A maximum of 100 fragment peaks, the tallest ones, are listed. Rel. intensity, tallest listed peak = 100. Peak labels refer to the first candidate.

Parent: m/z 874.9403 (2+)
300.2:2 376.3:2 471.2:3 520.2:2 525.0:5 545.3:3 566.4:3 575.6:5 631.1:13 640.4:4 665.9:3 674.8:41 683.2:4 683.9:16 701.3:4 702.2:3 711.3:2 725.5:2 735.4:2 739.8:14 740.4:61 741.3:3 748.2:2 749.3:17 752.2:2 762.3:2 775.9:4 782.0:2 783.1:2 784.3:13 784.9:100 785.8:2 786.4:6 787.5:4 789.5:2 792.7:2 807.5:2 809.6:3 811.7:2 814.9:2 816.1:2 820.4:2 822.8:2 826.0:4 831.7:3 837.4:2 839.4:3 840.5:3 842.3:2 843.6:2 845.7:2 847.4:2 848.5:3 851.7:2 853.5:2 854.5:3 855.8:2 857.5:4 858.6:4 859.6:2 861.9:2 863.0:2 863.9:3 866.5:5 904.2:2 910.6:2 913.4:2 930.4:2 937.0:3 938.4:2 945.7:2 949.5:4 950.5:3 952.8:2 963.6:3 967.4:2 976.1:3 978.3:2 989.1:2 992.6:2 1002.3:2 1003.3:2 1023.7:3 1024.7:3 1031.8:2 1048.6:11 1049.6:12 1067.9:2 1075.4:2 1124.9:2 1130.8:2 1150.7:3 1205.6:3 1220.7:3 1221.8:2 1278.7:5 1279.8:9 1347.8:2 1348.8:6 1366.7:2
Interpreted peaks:
- y4, 471.2
- b3, 545.3
- b4-H2O, 640.4
- y6-H2O, 683.2
- y6, 701.3
- b5, 786.4
- b5 iso1, 787.5
- b6, 949.5
- b7, 1048.6
- b9, 1278.7
- b10-NH3, 1348.8
Rank 1: [TMT6plex]-MAILQYVTESMAY
Match confidence: medium
Observed mass: 1747.866 Da

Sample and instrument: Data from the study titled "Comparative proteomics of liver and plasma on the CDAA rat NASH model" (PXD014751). The material is from Rattus norvegicus. Recorded for this sample: strain: Han Wistar (RjHan:WI); time: 12 weeks on diet; diet: CDAA and CSAA animals mixed in one TMT plex. Enzyme used for proteolysis: trypsin. Instrument = Orbitrap Fusion Lumos; fragmentation = CID. The fragment scans are low resolution (about ±0.5 m/z).